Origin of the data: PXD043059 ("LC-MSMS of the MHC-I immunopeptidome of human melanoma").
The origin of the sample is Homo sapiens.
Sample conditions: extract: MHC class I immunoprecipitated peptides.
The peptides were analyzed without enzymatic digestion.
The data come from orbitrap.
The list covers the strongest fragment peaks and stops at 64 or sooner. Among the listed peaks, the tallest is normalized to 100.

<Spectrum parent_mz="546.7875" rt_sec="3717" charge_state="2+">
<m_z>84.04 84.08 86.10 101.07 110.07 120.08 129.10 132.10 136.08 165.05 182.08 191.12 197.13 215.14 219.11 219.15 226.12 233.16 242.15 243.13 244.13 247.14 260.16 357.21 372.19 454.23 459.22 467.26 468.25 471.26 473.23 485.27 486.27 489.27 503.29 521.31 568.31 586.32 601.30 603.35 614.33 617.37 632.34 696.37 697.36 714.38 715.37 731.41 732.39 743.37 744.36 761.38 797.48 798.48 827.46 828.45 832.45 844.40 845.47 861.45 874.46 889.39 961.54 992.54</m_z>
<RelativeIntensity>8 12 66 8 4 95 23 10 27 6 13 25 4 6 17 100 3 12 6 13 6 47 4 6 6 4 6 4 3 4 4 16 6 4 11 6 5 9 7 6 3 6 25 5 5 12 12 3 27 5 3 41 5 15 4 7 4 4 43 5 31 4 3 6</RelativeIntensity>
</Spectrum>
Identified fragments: 132.10 (y1 +L), 260.16 (y2 +Q), 503.29 (y4 +SR), 632.34 (y5 +E), 761.38 (y6 +E), 874.46 (y7 +I), 219.11 (b2 +AF), 242.15 (y2-H2O), 243.13 (y2-NH3), 486.27 (y4-NH3), 614.33 (y5-H2O), 743.37 (y6-H2O), 744.36 (y6-NH3), 372.19 (y6-H2O^2), 191.12 (a2), 84.04 (Imm-E-H2O), 86.10 (Imm-L/I), 101.07 (Imm-Q), 120.08 (Imm-F)
Best match: AFIEESRQL
Match probability: 99%
Not ruled out: none close
Modified residues: none
Formula: C48H77N13O16
Monoisotopic mass: 1091.5611 Da
Precursor error: -0.6 ppm
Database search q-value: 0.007
Species: Homo sapiens
Precursor neutral mass: 1091.560 Da
Residues whose order the peaks leave open: A1-F2, S6-R7